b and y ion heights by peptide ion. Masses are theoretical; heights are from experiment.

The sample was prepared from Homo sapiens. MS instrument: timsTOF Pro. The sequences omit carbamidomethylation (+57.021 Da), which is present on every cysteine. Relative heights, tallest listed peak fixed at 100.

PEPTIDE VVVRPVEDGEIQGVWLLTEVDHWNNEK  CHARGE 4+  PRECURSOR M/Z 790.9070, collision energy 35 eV
454.314;43% "b4"
476.267;100% "b9^2"
540.788;54% "b10^2"
597.330;46% "b11^2"
636.286;36% "y10^2"
650.435;49% "b6"
689.870;72% "b13^2"
690.321;40% "y5"
692.828;69% "y11^2"
739.404;73% "b14^2"
779.477;50% "b7"
894.504;31% "b8"
920.455;44% "y15^2"
951.526;54% "b9"
984.484;61% "y16^2"
1041.026;55% "y17^2"
1080.568;90% "b10"
1193.652;12% "b11"
1378.733;21% "b13"
1384.649;35% "y11"

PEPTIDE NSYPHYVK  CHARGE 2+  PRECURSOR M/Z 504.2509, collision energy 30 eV
365.146;79% "b3"
409.245;53% "y3"
462.198;60% "b4"
546.303;73% "y4"
599.257;89% "b5"
643.356;100% "y5"
806.420;74% "y6"

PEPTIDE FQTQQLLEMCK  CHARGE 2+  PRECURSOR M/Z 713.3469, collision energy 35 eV
438.184;84% "y3"
505.241;90% "b4"
567.227;100% "y4"
680.311;52% "y5"
793.395;28% "y6"
921.453;73% "y7"
988.510;35% "b8"
1150.559;67% "y9"

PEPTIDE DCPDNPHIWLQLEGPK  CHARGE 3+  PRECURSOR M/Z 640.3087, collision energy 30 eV
276.065;91% "b2"
301.187;100% "y3"
602.188;50% "b5"
610.843;71% "y10^2"
659.369;61% "y11^2"
671.372;46% "y6"
773.904;55% "y13^2"
784.456;19% "y7"
822.431;85% "y14^2"
838.380;45% "b14^2"
970.536;39% "y8"
1083.620;52% "y9"
1317.731;6% "y11"

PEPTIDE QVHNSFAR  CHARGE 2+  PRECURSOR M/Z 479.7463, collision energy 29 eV
480.257;67% "y4"
566.268;41% "b5"
594.299;100% "y5"
731.358;36% "y6"
830.427;29% "y7"

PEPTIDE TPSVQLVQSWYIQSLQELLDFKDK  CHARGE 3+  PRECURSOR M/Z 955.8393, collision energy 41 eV
513.267;66% "b5"
537.303;100% "y4"
626.351;73% "b6"
652.330;29% "y5"
725.419;38% "b7"
788.933;27% "y13^2"
1071.049;36% "y17^2"
1126.589;49% "b10"
1135.599;25% "y9"
1177.126;26% "y19^2"
1402.737;35% "b12"

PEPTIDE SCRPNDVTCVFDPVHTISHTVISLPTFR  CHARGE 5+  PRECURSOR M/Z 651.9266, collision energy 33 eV
404.171;50% "b3"
465.709;74% "b8^2"
520.288;22% "y4"
615.267;32% "b5"
633.372;22% "y5"
720.404;59% "y6"
730.294;52% "b6"
736.417;100% "y13^2"
829.362;22% "b7"
833.488;31% "y7"
903.007;45% "y16^2"
930.410;40% "b8"
932.556;46% "y8"
960.521;51% "y17^2"
1033.604;30% "y9"
1090.440;25% "b9"
1170.663;16% "y10"
1257.695;31% "y11"
1370.779;52% "y12"

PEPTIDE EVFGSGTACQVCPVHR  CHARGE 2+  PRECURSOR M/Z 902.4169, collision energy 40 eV
508.299;14% "y4"
668.330;44% "y5"
767.398;22% "y6"
909.377;62% "b9"
1037.436;42% "b10"
1055.487;45% "y8"
1126.524;100% "y9"
1136.504;42% "b11"
1227.572;42% "y10"
1284.594;35% "y11"
1296.535;44% "b12"
1575.715;26% "y14"